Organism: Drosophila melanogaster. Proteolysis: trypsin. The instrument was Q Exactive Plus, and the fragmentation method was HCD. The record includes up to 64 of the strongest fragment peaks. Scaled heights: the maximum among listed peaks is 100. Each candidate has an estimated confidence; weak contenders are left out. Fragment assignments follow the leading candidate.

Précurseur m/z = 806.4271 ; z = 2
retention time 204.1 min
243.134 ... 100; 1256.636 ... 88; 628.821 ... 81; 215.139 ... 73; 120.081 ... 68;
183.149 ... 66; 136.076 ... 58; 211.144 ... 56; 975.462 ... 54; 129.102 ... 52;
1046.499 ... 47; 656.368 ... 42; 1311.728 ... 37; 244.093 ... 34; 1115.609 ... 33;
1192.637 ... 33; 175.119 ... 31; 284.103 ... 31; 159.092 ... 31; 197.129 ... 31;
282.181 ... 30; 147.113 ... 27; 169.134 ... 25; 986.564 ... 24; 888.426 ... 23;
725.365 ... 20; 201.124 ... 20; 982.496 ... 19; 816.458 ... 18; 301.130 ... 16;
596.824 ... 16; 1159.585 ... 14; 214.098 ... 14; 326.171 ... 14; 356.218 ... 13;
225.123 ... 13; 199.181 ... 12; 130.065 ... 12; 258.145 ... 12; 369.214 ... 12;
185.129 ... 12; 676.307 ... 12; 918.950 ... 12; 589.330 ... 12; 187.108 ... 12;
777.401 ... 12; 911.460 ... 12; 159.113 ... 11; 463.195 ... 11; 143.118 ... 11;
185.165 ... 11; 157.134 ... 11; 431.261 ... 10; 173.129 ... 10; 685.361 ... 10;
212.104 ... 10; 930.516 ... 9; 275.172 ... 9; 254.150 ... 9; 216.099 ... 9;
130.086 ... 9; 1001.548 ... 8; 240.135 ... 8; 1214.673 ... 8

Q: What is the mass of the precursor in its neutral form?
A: 1610.840 Da, i.e. (m/z − 1.00728) × 2.

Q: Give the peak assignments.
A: 147.113: y(1), 275.172: y(2), 431.261: y(4), 725.365: y(6), 888.426: y(7), 975.462: y(8), 1046.499: y(9), 1159.585: y(10), 1256.636: y(11), 628.821: y(11)^2, 685.361: y(12)^2, 243.134: b(2), 356.218: b(3), 129.102: y(1)-H2O, 130.086: y(1)-NH3, 258.145: y(2)-NH3, 911.460: y(8)-CH4SO, 982.496: y(9)-CH4SO, 1192.637: y(11)-CH4SO, 596.824: y(11)-CH4SO^2, 225.123: b(2)-H2O, 215.139: a(2), 157.134: internal LA-CO, 183.149: internal LP-CO, 185.129: internal LA, 211.144: internal LP, 282.181: internal PLA, 369.214: internal PLAS, 120.081: immonium F, 136.076: immonium Y

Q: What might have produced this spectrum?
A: EILPLASYFM(+15.99)GVQK
Est. probability: 0.99

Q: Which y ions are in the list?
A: y1, y2, y4, y6, y7, y8, y9, y10, y11 and y12.

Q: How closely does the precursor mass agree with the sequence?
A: Using the theoretical m/z of 806.4262, one obtains an error of +1.1 ppm.